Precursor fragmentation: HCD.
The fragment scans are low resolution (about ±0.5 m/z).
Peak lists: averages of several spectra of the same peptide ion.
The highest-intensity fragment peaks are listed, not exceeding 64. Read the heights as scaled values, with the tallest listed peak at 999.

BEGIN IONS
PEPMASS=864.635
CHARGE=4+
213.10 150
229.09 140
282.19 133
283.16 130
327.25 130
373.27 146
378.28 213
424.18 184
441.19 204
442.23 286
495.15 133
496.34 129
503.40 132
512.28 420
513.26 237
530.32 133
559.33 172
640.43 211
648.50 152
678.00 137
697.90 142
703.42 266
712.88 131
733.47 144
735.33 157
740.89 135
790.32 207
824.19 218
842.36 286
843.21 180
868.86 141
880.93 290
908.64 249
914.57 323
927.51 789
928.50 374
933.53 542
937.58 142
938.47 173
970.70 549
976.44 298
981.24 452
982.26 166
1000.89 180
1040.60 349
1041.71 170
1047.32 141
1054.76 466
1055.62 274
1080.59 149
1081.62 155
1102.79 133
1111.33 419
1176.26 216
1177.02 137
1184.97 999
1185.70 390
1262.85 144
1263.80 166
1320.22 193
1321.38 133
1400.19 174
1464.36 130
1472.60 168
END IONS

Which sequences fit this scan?
ETNNAEGTDGVFLFSHTYGC[Carbamidomethyl]SQLGDDHINTR (confidence 99%)

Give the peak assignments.
b2-H2O at 213.10; b3-H2O at 327.25; y3-NH3 at 373.27; y6 2+ at 378.28; b4-H2O at 441.19; b4-NH3 at 442.23; y4 at 503.40; b5-H2O at 512.28; b5 at 530.32; y5 at 640.43; y20 3+ at 790.32; y22 3+ at 842.36; y15 2+ at 868.86; y24 3+ or b9-H2O at 914.57; y8 at 927.51; y8 isotope at 928.50; y25 3+ at 933.53; y16 2+ at 937.58; y26 3+ at 976.44; y17 2+ at 981.24; y9 at 1040.60; y9 isotope at 1041.71; y18 2+ at 1054.76; y19 2+ at 1111.33; y20 2+ at 1184.97; y22 2+ at 1262.85; y23 2+ at 1320.22; y13 at 1472.60

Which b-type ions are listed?
b5.

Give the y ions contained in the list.
y4, y5, y6, y8, y9, y13, y15, y16, y17, y18, y19, y20, y22, y23, y25 and y26.

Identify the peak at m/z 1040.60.
The ion observed at m/z 1040.60 is y9. It represents the last 9 residues (LGDDHINTR), charge 1+.

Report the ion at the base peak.
The ion observed at m/z 1184.97 is y20 2+. It represents the last 20 residues (FLFSHTYGCSQLGDDHINTR), charge 2+.